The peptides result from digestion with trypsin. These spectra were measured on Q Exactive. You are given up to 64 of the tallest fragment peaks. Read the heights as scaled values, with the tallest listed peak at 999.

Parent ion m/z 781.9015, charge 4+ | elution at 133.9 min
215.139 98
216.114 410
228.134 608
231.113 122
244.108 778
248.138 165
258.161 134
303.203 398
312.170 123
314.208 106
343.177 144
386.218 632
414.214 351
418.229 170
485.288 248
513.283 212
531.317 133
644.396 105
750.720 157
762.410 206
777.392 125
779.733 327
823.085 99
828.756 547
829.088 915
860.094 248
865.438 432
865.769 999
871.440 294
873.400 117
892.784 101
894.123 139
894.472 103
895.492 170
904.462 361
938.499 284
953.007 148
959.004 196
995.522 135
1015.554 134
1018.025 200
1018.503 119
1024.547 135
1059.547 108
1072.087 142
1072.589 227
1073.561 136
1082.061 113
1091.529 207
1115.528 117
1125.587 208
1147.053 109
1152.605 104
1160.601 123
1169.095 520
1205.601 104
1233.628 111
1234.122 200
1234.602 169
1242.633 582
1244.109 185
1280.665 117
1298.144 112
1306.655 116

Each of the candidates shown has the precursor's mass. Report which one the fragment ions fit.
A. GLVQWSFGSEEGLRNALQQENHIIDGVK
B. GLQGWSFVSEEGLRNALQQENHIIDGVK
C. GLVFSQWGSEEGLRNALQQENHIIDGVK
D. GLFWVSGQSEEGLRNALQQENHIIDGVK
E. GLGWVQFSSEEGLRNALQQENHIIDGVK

Option E: GLGWVQFSSEEGLRNALQQENHIIDGVK. A count of matched b and y ions gives 15 for A, 15 for B, 15 for C, 15 for D and 24 for E.

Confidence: 99%
Fragment assignments: 216.114 [GW-CO internal]; 228.134 [b3]; 244.108 [GW internal]; 303.203 [y3]; 343.177 [GWV internal]; 386.218 [a4]; 414.214 [b4]; 418.229 [y4]; 485.288 [a5]; 513.283 [b5]; 531.317 [y5]; 644.396 [y6]; 750.720 [y20³⁺]; 777.392 [parent-H2O⁴⁺]; 779.733 [y21³⁺]; 828.756 [y22³⁺]; 829.088 [y22³⁺ iso1]; 865.438 [b23³⁺]; 865.769 [b23³⁺ iso1]; 871.440 [y23³⁺]; 895.492 [y8]; 904.462 [y24³⁺]; 953.007 [y17²⁺]; 1024.547 [y9]; 1073.561 [y19-NH3²⁺]; 1082.061 [y19²⁺]; 1091.529 [b10]; 1125.587 [y20²⁺]; 1152.605 [y10]; 1169.095 [y21²⁺]; 1233.628 [y22-H2O²⁺]; 1234.122 [y22-NH3²⁺]; 1242.633 [y22²⁺]; 1280.665 [y11]; 1298.144 [y23-NH3²⁺]; 1306.655 [y23²⁺]